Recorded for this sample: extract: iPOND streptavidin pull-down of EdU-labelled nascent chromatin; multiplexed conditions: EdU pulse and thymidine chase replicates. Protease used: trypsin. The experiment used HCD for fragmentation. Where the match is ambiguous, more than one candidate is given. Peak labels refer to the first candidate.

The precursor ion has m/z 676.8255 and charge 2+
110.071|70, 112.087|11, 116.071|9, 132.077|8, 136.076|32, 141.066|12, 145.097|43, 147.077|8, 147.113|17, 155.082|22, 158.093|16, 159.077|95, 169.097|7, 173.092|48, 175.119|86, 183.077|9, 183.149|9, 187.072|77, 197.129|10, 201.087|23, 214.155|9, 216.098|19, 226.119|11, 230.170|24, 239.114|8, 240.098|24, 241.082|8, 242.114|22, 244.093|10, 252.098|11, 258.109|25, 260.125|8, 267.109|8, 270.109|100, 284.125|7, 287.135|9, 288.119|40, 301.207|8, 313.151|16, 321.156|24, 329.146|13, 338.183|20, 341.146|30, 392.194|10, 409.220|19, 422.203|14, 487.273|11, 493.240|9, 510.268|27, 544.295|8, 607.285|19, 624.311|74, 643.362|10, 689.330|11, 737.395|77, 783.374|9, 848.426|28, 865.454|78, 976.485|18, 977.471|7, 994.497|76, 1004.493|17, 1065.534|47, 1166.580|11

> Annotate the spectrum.
175.119 = y1 +R, 338.183 = y2 +Y, 409.220 = y3 +A, 510.268 = y4 +T, 624.311 = y5 +N, 737.395 = y6 +I, 865.454 = y7 +Q, 994.497 = y8 +E, 1065.534 = y9 +A, 1166.580 = y10 +T, 187.072 = b2 +DA, 288.119 = b3 +T, 158.093 = y1-NH3, 321.156 = y2-NH3, 392.194 = y3-NH3, 493.240 = y4-NH3, 607.285 = y5-NH3, 848.426 = y7-NH3, 976.485 = y8-H2O, 977.471 = y8-NH3, 270.109 = b3-H2O, 341.146 = b4-H2O, 159.077 = a2, 260.125 = a3, 145.097 = internal-AT-CO, 155.082 = internal-AT-H2O, 173.092 = internal-AT, 183.077 = internal-AE-H2O, 201.087 = internal-AE, 216.098 = internal-NT, 240.098 = internal-EQ-H2O, 258.109 = internal-EQ, 287.135 = internal-NTA, 329.146 = internal-AEQ, 112.087 = Imm-R-NH3, 136.076 = Imm-Y

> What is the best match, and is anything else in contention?
DATAEQINTAYR
Posterior probability: 0.99

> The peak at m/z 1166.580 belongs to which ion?
m/z 1166.580 is identified as y10, representing the last 10 residues (TAEQINTAYR), charge 1+.

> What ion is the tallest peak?
The m/z 270.109 peak is b3-H2O, meaning the first 3 residues (DAT), charge 1+ after loss of water.

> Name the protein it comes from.
LD27406p (Dmel\CG8531, Q7K0W1), residues 25 to 36.

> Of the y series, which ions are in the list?
y1, y2, y3, y4, y5, y6, y7, y8, y9 and y10.